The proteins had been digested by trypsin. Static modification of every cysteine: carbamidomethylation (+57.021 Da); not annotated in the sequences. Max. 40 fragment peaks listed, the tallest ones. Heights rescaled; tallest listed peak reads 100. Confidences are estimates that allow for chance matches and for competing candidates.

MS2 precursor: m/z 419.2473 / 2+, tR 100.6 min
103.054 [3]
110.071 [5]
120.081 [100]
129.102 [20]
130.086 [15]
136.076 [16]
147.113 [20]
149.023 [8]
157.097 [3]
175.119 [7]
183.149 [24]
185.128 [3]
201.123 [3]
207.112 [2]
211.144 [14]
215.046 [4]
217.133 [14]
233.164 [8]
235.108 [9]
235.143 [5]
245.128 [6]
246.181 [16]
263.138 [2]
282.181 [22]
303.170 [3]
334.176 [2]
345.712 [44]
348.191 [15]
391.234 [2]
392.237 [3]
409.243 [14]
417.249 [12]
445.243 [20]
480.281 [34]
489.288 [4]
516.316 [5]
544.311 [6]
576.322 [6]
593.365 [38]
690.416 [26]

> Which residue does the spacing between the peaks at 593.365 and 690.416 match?
The residue matching the gap of 97.051 is proline (P), residue mass 97.053.

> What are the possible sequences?
FPIAYVK - 99%

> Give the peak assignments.
mz,ion
120.08,F immonium
129.10,y1-H2O
130.09,y1-NH3
136.08,Y immonium
147.11,y1
183.15,int PI-CO
185.13,int IA
207.11,int AY-CO
211.14,int PI
217.13,a2
235.11,int AY
235.14,int YV-CO
245.13,b2
246.18,y2
263.14,int YV
282.18,int PIA
334.18,int AYV
345.71,y6++
348.19,int IAY
391.23,y3-H2O
409.24,y3
445.24,int PIAY
480.28,y4
544.31,int PIAYV
593.37,y5
690.42,y6

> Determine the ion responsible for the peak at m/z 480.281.
The ion at m/z 480.281 is y4, corresponding to the last 4 residues (AYVK), charge 1+.

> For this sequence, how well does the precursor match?
Taking 419.2471 as the calculated m/z, the error equals +0.5 ppm.

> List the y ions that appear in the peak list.
y1, y2, y3, y4, y5 and y6.

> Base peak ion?
Ion: F immonium. m/z: 120.081. Corresponds to the immonium ion of phenylalanine.